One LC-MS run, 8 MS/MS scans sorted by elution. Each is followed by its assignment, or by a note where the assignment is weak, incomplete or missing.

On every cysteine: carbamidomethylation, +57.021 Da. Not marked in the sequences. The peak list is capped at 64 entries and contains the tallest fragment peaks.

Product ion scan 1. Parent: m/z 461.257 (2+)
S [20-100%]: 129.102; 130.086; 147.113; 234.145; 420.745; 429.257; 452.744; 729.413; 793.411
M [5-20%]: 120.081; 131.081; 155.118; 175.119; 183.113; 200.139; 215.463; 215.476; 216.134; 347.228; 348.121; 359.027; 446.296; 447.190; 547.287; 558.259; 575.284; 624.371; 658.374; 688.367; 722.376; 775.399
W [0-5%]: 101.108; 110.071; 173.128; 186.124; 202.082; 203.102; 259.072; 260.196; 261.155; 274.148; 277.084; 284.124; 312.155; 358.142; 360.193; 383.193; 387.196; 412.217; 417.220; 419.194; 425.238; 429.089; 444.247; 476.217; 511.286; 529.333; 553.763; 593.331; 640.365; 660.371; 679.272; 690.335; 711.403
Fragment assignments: 147.113 (y1), 234.145 (y2), 347.228 (y3), 722.376 (y6), 793.411 (y7), 200.139 (b2), 575.284 (b5), 688.367 (b6), 775.399 (b7), 129.102 (y1-H2O), 130.086 (y1-NH3), 216.134 (y2-H2O), 658.374 (y6-CH4SO), 729.413 (y7-CH4SO), 183.113 (b2-NH3), 511.286 (b5-CH4SO), 558.259 (b5-NH3), 624.371 (b6-CH4SO), 711.403 (b7-CH4SO), 101.108 (a1), 547.287 (a5), 660.371 (a6), 429.257 (p-CH4SO^2), 452.744 (p-NH3^2), 447.190 (ADLM[Oxidation] internal)
Possible peptides:
1) KADLM[Oxidation]ISK	leaning

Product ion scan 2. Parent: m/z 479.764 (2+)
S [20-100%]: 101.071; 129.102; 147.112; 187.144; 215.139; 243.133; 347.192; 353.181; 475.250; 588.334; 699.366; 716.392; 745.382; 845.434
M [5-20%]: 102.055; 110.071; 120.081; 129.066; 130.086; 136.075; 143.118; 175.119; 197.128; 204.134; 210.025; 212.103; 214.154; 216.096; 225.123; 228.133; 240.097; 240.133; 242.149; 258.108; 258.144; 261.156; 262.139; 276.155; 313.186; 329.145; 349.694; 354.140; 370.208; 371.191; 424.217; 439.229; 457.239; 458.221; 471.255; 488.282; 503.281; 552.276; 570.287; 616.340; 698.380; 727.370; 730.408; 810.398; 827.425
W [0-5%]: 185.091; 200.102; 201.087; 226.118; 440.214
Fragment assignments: 147.112 (y1), 276.155 (y2), 347.192 (y3), 475.250 (y4), 588.334 (y5), 716.392 (y6), 845.434 (y7), 243.133 (b2), 371.191 (b3), 129.102 (y1-H2O), 130.086 (y1-NH3), 258.144 (y2-H2O), 457.239 (y4-H2O), 458.221 (y4-NH3), 698.380 (y6-H2O), 699.366 (y6-NH3), 349.694 (y6-H2O^2), 827.425 (y7-H2O), 225.123 (b2-H2O), 353.181 (b3-H2O), 215.139 (a2), 200.102 (QA internal), 201.087 (AE internal), 214.154 (QL-CO internal), 240.097 (EQ-H2O internal), 242.149 (QL internal), 258.108 (EQ internal), 313.186 (LQA internal), 329.145 (QAE internal), 370.208 (QLQ internal), 101.071 (immonium Q), 102.055 (immonium E)
Possible peptides:
1) IEQLQAEK	confident
Explained intensity: 69%; Backbone bonds with an ion: 7 of 7; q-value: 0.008

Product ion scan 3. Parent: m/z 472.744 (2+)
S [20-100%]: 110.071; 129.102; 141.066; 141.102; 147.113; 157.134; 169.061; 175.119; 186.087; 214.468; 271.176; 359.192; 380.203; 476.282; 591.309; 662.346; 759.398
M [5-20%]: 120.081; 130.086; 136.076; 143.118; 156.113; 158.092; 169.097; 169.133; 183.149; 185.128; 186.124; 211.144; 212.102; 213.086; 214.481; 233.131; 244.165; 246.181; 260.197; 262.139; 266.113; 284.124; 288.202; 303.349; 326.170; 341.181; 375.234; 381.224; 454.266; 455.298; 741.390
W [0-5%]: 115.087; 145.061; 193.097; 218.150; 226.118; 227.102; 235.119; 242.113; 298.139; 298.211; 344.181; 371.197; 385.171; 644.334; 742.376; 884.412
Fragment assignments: 175.119 (y1), 375.234 (y3), 476.282 (y4), 662.346 (y6), 759.398 (y7), 380.203 (y7^2), 186.087 (b2), 644.334 (y6-H2O), 741.390 (y7-H2O), 742.376 (y7-NH3), 371.197 (y7-H2O^2), 169.061 (b2-NH3), 266.113 (b3-NH3), 158.092 (a2), 212.102 (NP internal), 284.124 (PGE internal), 326.170 (ETL-H2O internal), 344.181 (ETL internal), 385.171 (PGET internal)
Possible peptides:
1) ANPGETLSR	leaning

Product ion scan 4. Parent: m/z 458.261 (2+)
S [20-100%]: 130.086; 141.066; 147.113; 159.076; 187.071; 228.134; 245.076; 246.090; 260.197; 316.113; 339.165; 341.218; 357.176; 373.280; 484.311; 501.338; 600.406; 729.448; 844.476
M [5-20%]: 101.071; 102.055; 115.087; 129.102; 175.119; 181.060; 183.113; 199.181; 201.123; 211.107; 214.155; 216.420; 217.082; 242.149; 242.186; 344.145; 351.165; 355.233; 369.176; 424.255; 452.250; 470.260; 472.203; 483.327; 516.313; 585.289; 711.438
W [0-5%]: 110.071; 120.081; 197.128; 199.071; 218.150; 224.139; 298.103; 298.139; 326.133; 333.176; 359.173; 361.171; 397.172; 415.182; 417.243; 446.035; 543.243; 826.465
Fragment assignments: 147.113 (y1), 260.197 (y2), 373.280 (y3), 501.338 (y4), 600.406 (y5), 729.448 (y6), 844.476 (y7), 187.071 (b2), 316.113 (b3), 415.182 (b4), 543.243 (b5), 129.102 (y1-H2O), 130.086 (y1-NH3), 242.186 (y2-H2O), 483.327 (y4-H2O), 484.311 (y4-NH3), 711.438 (y6-H2O), 826.465 (y7-H2O), 298.103 (b3-H2O), 397.172 (b4-H2O), 159.076 (a2), 214.155 (QI-CO internal), 217.082 (DE-CO internal), 228.134 (VQ internal), 242.149 (QI internal), 245.076 (DE internal), 326.133 (DEV-H2O internal), 339.165 (EVQ-H2O internal), 341.218 (VQI internal), 344.145 (DEV internal), 355.233 (QIL internal), 357.176 (EVQ internal), 470.260 (EVQI internal), 472.203 (DEVQ internal), 101.071 (immonium Q), 102.055 (immonium E)
Possible peptides:
1) ADEVQILK	confident
Explained intensity: 74%; Backbone bonds with an ion: 7 of 7; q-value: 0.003

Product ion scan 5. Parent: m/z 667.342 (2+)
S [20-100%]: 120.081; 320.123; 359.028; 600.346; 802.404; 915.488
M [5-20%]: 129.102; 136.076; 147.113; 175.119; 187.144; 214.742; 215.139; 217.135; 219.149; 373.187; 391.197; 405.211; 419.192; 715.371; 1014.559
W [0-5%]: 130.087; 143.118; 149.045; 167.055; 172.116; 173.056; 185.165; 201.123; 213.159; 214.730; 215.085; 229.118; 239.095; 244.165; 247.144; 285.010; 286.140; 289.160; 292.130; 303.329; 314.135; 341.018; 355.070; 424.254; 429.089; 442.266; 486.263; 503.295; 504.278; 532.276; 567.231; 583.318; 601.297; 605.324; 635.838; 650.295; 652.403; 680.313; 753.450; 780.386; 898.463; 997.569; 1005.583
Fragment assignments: 175.119 (y1), 405.211 (y3), 715.371 (y7), 802.404 (y8), 915.488 (y9), 1014.559 (y10), 320.123 (b3), 419.192 (b4), 532.276 (b5), 898.463 (y9-NH3), 601.297 (b6-H2O), 292.130 (a3), 391.197 (a4)
Possible peptides:
1) M[Oxidation]TAVLSPAAATER	leaning

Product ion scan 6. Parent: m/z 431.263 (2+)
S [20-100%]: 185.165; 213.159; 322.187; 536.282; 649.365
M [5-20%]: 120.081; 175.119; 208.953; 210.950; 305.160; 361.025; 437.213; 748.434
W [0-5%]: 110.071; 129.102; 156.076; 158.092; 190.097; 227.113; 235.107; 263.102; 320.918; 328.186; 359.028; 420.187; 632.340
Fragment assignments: 175.119 (y1), 322.187 (y2), 437.213 (y3), 536.282 (y4), 649.365 (y5), 748.434 (y6), 213.159 (b2), 158.092 (y1-NH3), 305.160 (y2-NH3), 420.187 (y3-NH3), 632.340 (y5-NH3), 185.165 (a2), 235.107 (DF-CO internal), 263.102 (DF internal), 328.186 (LVD internal), 120.081 (immonium F)
Possible peptides:
1) LVLVDFR	leaning
2) LVIVDFR	doubtful
I/L variants: identical fragment masses.

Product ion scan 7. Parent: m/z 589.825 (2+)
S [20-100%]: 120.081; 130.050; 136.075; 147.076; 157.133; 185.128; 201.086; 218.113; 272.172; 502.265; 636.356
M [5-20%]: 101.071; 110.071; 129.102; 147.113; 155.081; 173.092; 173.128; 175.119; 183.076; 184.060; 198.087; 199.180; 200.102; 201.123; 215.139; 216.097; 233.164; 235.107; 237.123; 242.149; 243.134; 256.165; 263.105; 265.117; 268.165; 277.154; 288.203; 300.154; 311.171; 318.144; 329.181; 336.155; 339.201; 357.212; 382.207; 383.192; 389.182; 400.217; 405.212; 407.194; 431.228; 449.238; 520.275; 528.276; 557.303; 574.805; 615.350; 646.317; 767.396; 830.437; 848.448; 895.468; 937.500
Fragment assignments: 147.076 (y1), 218.113 (y2), 185.128 (b2), 357.212 (b4), 520.275 (b5), 848.448 (b8), 130.050 (y1-NH3), 200.102 (y2-H2O), 201.086 (y2-NH3), 400.217 (y4-H2O), 528.276 (y5-H2O), 268.165 (b3-H2O), 339.201 (b4-H2O), 502.265 (b5-H2O), 615.350 (b6-H2O), 830.437 (b8-H2O), 157.133 (a2), 155.081 (TA-H2O internal), 173.092 (TA internal), 173.128 (SI-CO internal), 198.087 (QS-H2O internal), 201.123 (SI internal), 215.139 (LT internal), 216.097 (QS internal), 235.107 (AY internal), 242.149 (IQ internal), 277.154 (YI internal), 311.171 (IQS-H2O internal), 318.144 (TAY-H2O internal), 329.181 (IQS internal), 336.155 (TAY internal), 405.212 (YIQ internal), 449.238 (LTAY internal), 101.071 (immonium Q), 136.075 (immonium Y)
Possible peptides:
1) ALTAYIQSIAQ	fairly confident
Explained intensity: 69%; Backbone bonds with an ion: 6 of 10; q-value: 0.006

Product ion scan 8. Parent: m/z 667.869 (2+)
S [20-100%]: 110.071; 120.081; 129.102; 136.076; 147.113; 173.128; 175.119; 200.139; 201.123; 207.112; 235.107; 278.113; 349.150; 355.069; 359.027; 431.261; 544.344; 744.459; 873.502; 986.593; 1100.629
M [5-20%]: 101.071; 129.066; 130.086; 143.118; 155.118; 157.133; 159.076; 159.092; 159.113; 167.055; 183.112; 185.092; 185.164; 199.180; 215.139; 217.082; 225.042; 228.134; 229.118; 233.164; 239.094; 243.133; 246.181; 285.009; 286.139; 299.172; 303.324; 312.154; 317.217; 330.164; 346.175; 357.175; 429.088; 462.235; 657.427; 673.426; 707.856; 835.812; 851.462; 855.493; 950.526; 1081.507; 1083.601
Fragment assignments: 147.113 (y1), 246.181 (y2), 317.217 (y3), 873.502 (y8), 986.593 (y9), 1100.629 (y10), 235.107 (b2), 349.150 (b3), 462.235 (b4), 129.102 (y1-H2O), 130.086 (y1-NH3), 855.493 (y8-H2O), 1083.601 (y10-NH3), 207.112 (a2), 286.139 (DAV internal), 101.071 (immonium Q), 136.076 (immonium Y)
Possible peptides:
1) AYNIQSIIDAVK	fairly confident
Explained intensity: 43%; Backbone bonds with an ion: 6 of 11; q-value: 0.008

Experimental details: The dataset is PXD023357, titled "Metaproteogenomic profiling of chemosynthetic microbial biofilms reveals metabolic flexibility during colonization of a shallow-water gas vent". Recorded for this sample: organism: microbial mat metagenome (Epsilon- and Gammaproteobacteria); material: filamentous microbial biofilm; setting: shallow-water marine gas vent, about 3 m depth; extract: total protein, Laemmli buffer and urea, in-gel trypsin digest; method: label-free nanoLC-MS/MS, C18, Q Exactive HF, data-dependent acquisition. Cleavage enzyme: trypsin.